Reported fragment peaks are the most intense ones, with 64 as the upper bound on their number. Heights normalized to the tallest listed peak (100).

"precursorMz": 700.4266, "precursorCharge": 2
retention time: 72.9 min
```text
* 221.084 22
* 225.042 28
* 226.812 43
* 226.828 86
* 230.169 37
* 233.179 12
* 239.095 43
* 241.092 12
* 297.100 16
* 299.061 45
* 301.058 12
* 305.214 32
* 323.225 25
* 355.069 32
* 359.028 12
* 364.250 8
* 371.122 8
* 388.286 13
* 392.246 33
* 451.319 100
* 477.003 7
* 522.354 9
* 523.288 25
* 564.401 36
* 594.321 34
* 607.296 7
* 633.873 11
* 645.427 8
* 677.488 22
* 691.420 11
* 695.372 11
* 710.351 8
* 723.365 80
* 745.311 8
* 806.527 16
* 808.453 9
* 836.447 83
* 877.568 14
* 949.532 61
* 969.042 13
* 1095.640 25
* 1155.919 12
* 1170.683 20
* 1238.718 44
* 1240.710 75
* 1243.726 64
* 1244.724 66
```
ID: (+304.21)-SMAELLK(+304.21) (confidence 0.98)
Calculated monoisotopic mass: 1398.8402 Da | Precursor mass error: -1.1 ppm | Explained intensity: 41% | Bonds covered: 6 of 6 | Neutral mass: 1398.839 Da
Ions assigned: 305.214 (cleaved tag) | 364.250 (a1) | 392.246 (b1) | 451.319 (y1) | 523.288 (b2) | 564.401 (y2) | 594.321 (b3) | 677.488 (y3) | 691.420 (prec-H2O++) | 695.372 (a4) | 723.365 (b4) | 806.527 (y4) | 808.453 (a5) | 836.447 (b5) | 877.568 (y5) | 949.532 (b6)

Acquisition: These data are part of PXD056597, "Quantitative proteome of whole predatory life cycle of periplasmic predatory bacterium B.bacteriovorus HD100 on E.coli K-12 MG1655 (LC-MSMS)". The sample was obtained from Bdellovibrio bacteriovorus HD100. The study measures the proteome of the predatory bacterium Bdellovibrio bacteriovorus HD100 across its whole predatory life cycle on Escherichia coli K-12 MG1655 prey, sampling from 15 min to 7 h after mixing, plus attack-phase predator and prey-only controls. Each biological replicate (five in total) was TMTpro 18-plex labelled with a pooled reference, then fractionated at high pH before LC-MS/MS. Digestion: trypsin. For these measurements the instrument was Orbitrap Fusion Lumos.